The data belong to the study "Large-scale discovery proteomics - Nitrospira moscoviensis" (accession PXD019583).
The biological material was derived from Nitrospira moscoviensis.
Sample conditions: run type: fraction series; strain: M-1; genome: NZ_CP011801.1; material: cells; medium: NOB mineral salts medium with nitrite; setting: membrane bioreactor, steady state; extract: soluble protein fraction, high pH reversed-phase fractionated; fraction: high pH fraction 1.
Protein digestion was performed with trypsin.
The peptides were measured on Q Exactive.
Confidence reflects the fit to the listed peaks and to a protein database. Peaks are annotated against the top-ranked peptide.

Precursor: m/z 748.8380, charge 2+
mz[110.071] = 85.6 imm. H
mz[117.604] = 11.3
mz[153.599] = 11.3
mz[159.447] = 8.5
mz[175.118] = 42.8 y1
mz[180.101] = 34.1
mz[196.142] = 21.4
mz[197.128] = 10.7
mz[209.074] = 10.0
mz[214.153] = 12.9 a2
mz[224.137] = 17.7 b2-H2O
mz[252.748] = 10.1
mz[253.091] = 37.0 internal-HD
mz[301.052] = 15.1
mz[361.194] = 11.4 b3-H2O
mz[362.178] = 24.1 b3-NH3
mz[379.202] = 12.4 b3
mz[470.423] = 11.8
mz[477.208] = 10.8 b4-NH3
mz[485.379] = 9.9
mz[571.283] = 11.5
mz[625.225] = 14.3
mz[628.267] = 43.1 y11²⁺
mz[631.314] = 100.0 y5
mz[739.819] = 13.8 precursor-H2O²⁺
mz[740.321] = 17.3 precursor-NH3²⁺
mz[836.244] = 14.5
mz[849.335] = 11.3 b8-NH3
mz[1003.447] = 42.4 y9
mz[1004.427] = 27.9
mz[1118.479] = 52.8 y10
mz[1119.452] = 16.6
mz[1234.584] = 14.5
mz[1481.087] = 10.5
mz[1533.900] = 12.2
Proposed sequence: QLHDGGEEPPFDR (fairly high)
Formula: C64H93N19O23; Mass error: -5.2 ppm; Share of listed intensity explained: 66%; Backbone bonds with an ion: 5 of 12; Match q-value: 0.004; Protein: Protein TolQ (tolQ, A0A0K2GHI7); Location: 94-106; Organism: Nitrospira moscoviensis; Neutral mass: 1495.661 Da